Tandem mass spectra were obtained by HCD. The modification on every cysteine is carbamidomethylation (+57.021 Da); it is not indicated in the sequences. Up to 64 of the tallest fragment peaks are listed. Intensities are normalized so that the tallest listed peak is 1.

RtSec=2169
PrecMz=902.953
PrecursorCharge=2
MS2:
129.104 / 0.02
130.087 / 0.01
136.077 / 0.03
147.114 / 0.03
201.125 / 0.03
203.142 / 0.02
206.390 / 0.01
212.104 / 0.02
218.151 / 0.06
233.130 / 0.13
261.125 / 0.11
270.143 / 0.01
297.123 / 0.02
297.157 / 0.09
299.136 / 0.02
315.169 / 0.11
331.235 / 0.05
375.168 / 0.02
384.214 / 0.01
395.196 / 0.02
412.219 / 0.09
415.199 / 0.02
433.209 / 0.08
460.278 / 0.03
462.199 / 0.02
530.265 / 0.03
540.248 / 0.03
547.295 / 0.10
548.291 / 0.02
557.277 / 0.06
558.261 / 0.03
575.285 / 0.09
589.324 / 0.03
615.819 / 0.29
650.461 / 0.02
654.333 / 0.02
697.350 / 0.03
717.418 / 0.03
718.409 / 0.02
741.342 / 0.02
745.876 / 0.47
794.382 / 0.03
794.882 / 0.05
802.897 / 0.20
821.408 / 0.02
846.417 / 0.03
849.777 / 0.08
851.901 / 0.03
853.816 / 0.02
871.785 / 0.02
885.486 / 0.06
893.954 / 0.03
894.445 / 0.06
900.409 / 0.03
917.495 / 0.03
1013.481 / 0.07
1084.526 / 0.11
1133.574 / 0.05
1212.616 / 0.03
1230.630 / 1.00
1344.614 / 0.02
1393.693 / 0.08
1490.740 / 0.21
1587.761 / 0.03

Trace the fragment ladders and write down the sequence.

A neutral mass of 1803.891 Da follows from the precursor at m/z 902.953 with charge 2+.

Stepping through the y ions from the C-terminus, beginning from water plus a proton (19.018):
y1 147.114: +128.096 = K
y2 218.151: +71.037 = A
y3 331.235: +113.084 = L/I
y4 460.278: +129.043 = E
y5 589.324: +129.046 = E
y6 717.418: +128.094 = K
y8 917.495: +200.077 = tentatively A + E, order unknown
y10 1133.574: +216.079 = tentatively D + T, or E + S, order unknown
y11 1230.630: +97.056 = P
y12 1393.693: +163.063 = Y
y13 1490.740: +97.047 = P
Difference between MH+ and the last y ion: 314.16 = tentatively K + W, order unknown

b ladder from the N-terminus, baseline proton = 1.007:
b2 201.125: +200.118 = tentatively L/I + S, or T + V, order unknown
b3 315.169: +114.044 = N
b4 412.219: +97.050 = P
b5 575.285: +163.066 = Y
b? 1587.761: +1012.476 = an open gap
Step from the final b ion to the whole peptide (MH+ - H2O): 199.13 = tentatively A + K, order unknown

The steps fix {200.118}NPYP{216.079}{200.077}KEELAK, where a mass stands for residues that they leave open. Any L could be I.

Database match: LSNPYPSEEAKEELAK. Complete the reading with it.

The gap of 200.118 is LS, calculated 200.116.
The gap of 216.079 is SE, calculated 216.075.
The gap of 200.077 is EA, calculated 200.080.
The whole peptide comes to 1803.889 Da, against 1803.891 measured.

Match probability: 99%
Annotated peaks: 147.114 y1; 218.151 y2; 331.235 y3; 460.278 y4; 589.324 y5; 717.418 y6; 917.495 y8; 1133.574 y10; 1230.630 y11; 615.819 y11 2+; 1393.693 y12; 697.350 y12 2+; 1490.740 y13; 745.876 y13 2+; 802.897 y14 2+; 846.417 y15 2+; 201.125 b2; 315.169 b3; 412.219 b4; 575.285 b5; 1587.761 b14; 794.382 b14 2+; 129.104 y1-H2O; 130.087 y1-NH3; 1212.616 y11-H2O; 297.157 b3-H2O; 395.196 b4-NH3; 557.277 b5-H2O; 558.261 b5-NH3; 654.333 b6-H2O; 893.954 precursor-H2O 2+; 894.445 precursor-NH3 2+; 212.104 NP internal; 233.130 PY-CO internal; 261.125 PY internal; 299.136 SNP internal; 375.168 NPY internal; 462.199 SNPY internal; 136.077 imm. Y; 794.882 b14 2+ isotope